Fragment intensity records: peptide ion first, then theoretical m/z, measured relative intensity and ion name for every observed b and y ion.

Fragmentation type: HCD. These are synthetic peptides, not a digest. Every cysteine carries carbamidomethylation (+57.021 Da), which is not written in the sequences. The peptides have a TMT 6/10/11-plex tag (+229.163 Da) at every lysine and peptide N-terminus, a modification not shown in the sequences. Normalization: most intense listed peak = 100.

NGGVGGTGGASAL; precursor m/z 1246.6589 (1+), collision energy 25
344.21	15	b1
401.23	18	b2
458.26	17	b3
557.32	100	b4
614.35	46	b5
671.37	24	b6
690.34	10	y9
772.42	44	b7
829.44	29	b8
886.46	24	b9
957.50	44	b10
1044.53	32	b11
1115.56	28	b12

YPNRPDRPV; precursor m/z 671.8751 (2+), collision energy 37
215.14	25	y2
371.24	100	y3
380.72	5	b4(2+)
393.23	60	b1
475.76	20	y8(2+)
486.27	5	y4
486.76	55	b6(2+)
564.81	85	b7(2+)
583.32	25	y5
604.33	5	b3
613.34	15	b8(2+)
760.43	10	b4
950.52	20	y8
972.51	70	b6

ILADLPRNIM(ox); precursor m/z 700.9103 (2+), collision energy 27
166.05	3	y1
279.14	3	y2
343.25	38	b1
456.34	21	b2
504.82	6	b7(2+)
527.38	9	b3
561.85	6	b8(2+)
618.39	26	b9(2+)
642.40	100	b4
646.33	12	y5
755.49	18	b5
759.42	76	y6
874.45	3	y7
945.48	12	y8
1058.57	24	y9

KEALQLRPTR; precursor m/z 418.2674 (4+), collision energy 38
175.12	88	y1
187.11	9	y3(2+)
265.16	3	y4(2+)
276.17	8	y2
294.22	17	b1(2+)
321.71	5	y5(2+)
358.74	52	b2(2+)
373.22	72	y3
385.74	9	y6(2+)
394.26	100	b3(2+)
433.28	11	b7(3+)
442.28	7	y7(2+)
450.80	61	b4(2+)
477.80	20	y8(2+)
514.83	41	b5(2+)
542.32	11	y9(2+)
571.37	17	b6(2+)
642.40	3	y5

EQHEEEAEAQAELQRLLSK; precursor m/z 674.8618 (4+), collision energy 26
312.67	20	b3(2+)
377.19	80	b4(2+)
441.71	80	b5(2+)
463.31	40	y2
506.23	100	b6(2+)
541.75	100	b7(2+)
543.86	20	y7(2+)
606.27	100	b8(2+)
608.38	40	y8(2+)
624.33	20	b3
641.79	80	b9(2+)
643.90	80	y9(2+)
705.82	40	b10(2+)
707.93	80	y10(2+)
743.45	80	y11(2+)
807.97	60	y12(2+)
843.49	40	y13(2+)
908.01	20	y14(2+)
972.53	20	y15(2+)

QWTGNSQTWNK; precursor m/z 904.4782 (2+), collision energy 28
358.23	100	b1
376.28	45	y1
490.32	43	y2
544.31	48	b2
645.36	36	b3
676.40	31	y3
702.38	10	b4
725.87	9	y10(2+)
777.45	27	y4
816.42	20	b5
992.54	16	y6
1031.51	14	b7
1106.58	7	y7
1132.56	14	b8
1163.60	24	y8
1264.65	27	y9
1318.64	8	b9
1432.68	8	b10
1450.73	26	y10

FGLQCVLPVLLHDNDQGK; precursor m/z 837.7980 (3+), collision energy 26
376.28	11	y1
377.24	6	b1
433.30	17	y2
521.76	100	y7(2+)
547.34	8	b3
561.36	45	y3
578.30	30	y8(2+)
634.84	25	y9(2+)
675.40	12	b4
676.38	17	y4
732.90	54	y11(2+)
789.45	13	y12(2+)
790.43	46	y5
803.97	31	b12(2+)
835.43	12	b5
838.98	54	y13(2+)
861.48	40	b13(2+)
905.45	61	y6
918.51	10	b14(2+)
919.00	15	y14(2+)
934.50	28	b6
976.02	25	b15(2+)
1040.05	8	b16(2+)
1042.51	47	y7
1047.59	64	b7
1068.08	4	y17(2+)
1068.56	7	b17(2+)
1155.60	15	y8
1243.71	10	b9
1268.68	6	y9
1356.79	9	b10
1464.80	9	y11
1469.88	11	b11

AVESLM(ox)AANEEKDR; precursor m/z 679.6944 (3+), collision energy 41
175.12	91	y1
290.15	6	y2
301.21	68	b1
324.21	14	y3(2+)
388.73	17	y4(2+)
400.28	45	b2
453.25	6	y5(2+)
510.27	9	y6(2+)
529.32	69	b3
545.79	10	y7(2+)
581.31	18	y8(2+)
616.35	100	b4
647.40	9	y3
729.43	58	b5
776.45	9	y4
876.47	4	b6
905.49	5	y5
931.98	2	b13(2+)
1018.54	2	b8
1019.53	13	y6
1090.57	17	y7
1161.61	20	y8

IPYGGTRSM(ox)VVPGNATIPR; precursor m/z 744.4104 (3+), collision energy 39
175.12	12	y1
272.17	28	y2
343.25	100	b1
385.26	5	y3
413.23	5	y8(2+)
440.31	1	b2
486.30	4	y4
487.78	6	b7(2+)
531.30	2	b8(2+)
557.34	3	y5
603.37	5	b3
604.82	2	b9(2+)
654.35	4	b10(2+)
660.39	3	b4
671.38	2	y6
703.89	7	b11(2+)
717.41	8	b5
728.40	4	y7
818.46	3	b6
825.46	36	y8
837.95	2	b14(2+)
873.46	2	b15(2+)
896.46	1	y17(2+)
923.99	2	b16(2+)
924.53	9	y9
944.99	10	y18(2+)
1023.59	4	y10

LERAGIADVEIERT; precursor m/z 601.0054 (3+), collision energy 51
120.07	7	y1
276.17	26	y2
314.70	19	b3(2+)
343.25	40	b1
350.22	3	b4(2+)
378.73	10	b5(2+)
405.21	5	y3
435.27	5	b6(2+)
470.79	8	b7(2+)
472.30	25	b2
518.29	11	y4
528.31	100	b8(2+)
577.84	6	b9(2+)
642.36	6	b10(2+)
647.34	5	y5
746.40	9	y6
756.46	2	b5
861.43	3	y7
869.54	1	b6
932.47	3	y8
940.58	1	b7
1055.60	10	b8
1102.57	2	y10
1173.61	1	y11

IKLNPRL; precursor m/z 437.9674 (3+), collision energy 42
132.10	10	y1
343.25	29	b1
350.76	70	b2(2+)
385.26	25	y3
407.30	50	b3(2+)
464.32	100	b4(2+)
485.32	31	y6(2+)
612.38	9	y5
927.64	4	b4

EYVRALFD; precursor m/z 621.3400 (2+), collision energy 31
134.04	1	y1
281.11	1	y2
359.21	1	b1
389.23	1	b4(2+)
424.75	1	b5(2+)
481.29	1	b6(2+)
522.28	1	b2
554.82	3	b7(2+)
621.34	100	y5
720.40	1	y6
848.48	1	b5
883.47	1	y7
961.57	1	b6

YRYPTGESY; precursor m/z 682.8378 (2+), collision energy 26
182.08	27	y1
269.11	57	y2
393.23	8	b1
405.23	4	b4(2+)
455.75	9	b5(2+)
484.26	10	b6(2+)
548.78	100	b7(2+)
592.30	68	b8(2+)
653.28	29	y6
712.40	18	b3
816.34	12	y7
967.52	6	b6
972.44	12	y8
1096.56	28	b7